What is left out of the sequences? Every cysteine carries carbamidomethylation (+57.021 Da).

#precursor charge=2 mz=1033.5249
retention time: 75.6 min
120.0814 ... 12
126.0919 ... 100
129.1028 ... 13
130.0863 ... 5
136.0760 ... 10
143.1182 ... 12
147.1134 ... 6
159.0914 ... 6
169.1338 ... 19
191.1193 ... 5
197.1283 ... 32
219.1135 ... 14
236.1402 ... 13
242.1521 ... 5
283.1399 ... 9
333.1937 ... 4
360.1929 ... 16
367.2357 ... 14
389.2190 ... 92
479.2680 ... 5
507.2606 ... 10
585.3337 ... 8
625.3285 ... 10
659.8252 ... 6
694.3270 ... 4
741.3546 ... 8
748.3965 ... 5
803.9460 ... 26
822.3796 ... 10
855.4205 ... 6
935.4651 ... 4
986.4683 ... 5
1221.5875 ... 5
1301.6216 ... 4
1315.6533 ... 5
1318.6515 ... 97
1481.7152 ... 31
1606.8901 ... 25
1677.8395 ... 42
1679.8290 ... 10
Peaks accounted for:
1318.6515  y11
389.2190  b3
1677.8395  y14
197.1283  internal PV
1481.7152  y12
169.1338  internal PV-CO
360.1929  internal PVY
129.1028  y1-H2O
120.0814  immonium F
822.3796  y6
507.2606  b9-NH3++
136.0760  immonium Y
625.3285  internal PGQTLQ
283.1399  internal PGQ
585.3337  b5
741.3546  y12++
659.8252  y11++
159.0914  immonium W
147.1134  y1
1221.5875  y10
242.1521  internal LQ
748.3965  b6
130.0863  y1-NH3
1301.6216  y11-NH3
694.3270  y5
935.4651  y7
333.1937  y2
Call: [Acetyl]-FAKPVYPGQTLQTEMWK (90%); FAK[Acetyl]PVYPGQTLQTEMWK (10%)
These differ only in where the modification sits.
Mods: acetylation on the N-terminus
Theoretical neutral mass: 2065.0343 Da
Error: +0.5 ppm
Explained intensity: 66%
Backbone bonds with an ion: 9 of 16
From protein: Peroxisomal multifunctional enzyme type 2 (HSD17B4, P51659)
Order not shown by the fragments: F1-K3, P4-V5, G8-T10, T13-M15

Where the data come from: This one is from Homo sapiens. Conditions of this sample: material: liver tissue; method: LC-MS/MS, Q Exactive HF. Enzyme: trypsin. The method of fragmentation was HCD.